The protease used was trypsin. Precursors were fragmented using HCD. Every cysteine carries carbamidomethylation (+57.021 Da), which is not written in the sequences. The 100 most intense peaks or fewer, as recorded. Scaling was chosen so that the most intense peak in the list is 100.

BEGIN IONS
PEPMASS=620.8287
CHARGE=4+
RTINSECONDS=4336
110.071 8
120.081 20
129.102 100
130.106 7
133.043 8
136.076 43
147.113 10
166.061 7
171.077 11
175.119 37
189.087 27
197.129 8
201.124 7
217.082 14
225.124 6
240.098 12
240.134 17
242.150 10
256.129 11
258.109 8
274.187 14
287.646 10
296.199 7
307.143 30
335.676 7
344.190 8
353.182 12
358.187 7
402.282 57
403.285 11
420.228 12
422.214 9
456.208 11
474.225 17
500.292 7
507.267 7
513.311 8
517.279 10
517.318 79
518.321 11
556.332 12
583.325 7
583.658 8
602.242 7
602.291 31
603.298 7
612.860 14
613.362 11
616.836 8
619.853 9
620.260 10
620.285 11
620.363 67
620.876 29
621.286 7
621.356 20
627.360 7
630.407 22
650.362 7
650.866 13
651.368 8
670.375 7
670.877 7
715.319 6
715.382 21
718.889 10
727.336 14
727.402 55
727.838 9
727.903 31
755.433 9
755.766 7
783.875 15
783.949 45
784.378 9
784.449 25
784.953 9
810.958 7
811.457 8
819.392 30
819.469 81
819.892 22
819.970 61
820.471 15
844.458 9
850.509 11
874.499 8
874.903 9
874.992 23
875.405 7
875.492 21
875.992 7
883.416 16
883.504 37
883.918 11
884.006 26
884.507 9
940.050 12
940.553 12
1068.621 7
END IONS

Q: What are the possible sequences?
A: SEKEQLQALNDRFAGYIDKVR
Probability: 0.99

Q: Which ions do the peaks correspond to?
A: 517.318 y4, 402.282 y3, 136.076 Imm-Y, 175.119 y1, 602.291 b5, 189.087 a2, 630.407 y5, 120.081 Imm-F, 474.225 b4, 217.082 b2, 274.187 y2, 612.860 y10 2+, 456.208 b4-H2O, 403.285 y3 isotope, 613.362 y10 2+ isotope, 518.321 y4 isotope, 422.214 b7 2+, 358.187 b6 2+, 670.375 y11 2+, 670.877 y11 2+ isotope, 500.292 y4-NH3, 603.298 b5 isotope